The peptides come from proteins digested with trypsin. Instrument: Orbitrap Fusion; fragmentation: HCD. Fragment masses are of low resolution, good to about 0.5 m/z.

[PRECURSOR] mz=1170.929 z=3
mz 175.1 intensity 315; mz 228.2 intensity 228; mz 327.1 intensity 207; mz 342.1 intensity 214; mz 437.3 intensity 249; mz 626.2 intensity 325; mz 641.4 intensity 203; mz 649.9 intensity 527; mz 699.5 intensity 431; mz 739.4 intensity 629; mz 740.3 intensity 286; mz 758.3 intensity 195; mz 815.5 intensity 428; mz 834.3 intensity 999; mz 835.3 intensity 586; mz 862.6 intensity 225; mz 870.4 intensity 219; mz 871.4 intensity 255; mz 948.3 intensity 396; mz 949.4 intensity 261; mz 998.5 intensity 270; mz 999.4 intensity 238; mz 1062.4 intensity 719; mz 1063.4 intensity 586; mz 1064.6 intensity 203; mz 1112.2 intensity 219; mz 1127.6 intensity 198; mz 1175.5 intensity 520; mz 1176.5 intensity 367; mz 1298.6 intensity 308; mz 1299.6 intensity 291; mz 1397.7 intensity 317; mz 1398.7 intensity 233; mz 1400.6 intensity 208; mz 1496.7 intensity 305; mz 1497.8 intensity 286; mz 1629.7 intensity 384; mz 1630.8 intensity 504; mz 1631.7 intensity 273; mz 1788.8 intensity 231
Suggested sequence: IGDRIAIMQNGEVVQVGTPDEILNNPANDYVR, probability 75%; else IGDRIAIMQNGEVVQVGTPDEIINNPANDYVR, probability 25%
Mass alone cannot separate the I and L versions.
Fragment ions, assuming the first: 175.1 [y(1)]; 437.3 [y(3)]; 626.2 [b(6)]; 649.9 [b(12)(2+)]; 699.5 [b(13)(2+)]; 739.4 [b(7)]; 740.3 [b(7) M+1]; 815.5 [y(14)(2+)]; 834.3 [y(7)]; 835.3 [y(7) M+1]; 862.6 [b(16)(2+)]; 870.4 [b(8)]; 948.3 [y(8)]; 949.4 [y(8) M+1]; 998.5 [b(9)]; 1062.4 [y(9)]; 1063.4 [y(9) M+1]; 1112.2 [b(21)(2+)]; 1175.5 [y(10)]; 1176.5 [y(10) M+1]; 1298.6 [b(12)]; 1299.6 [b(12) M+1]; 1397.7 [b(13)]; 1398.7 [b(13) M+1]; 1400.6 [y(12)-NH3]; 1496.7 [b(14)]; 1497.8 [b(14) M+1]; 1629.7 [y(14)]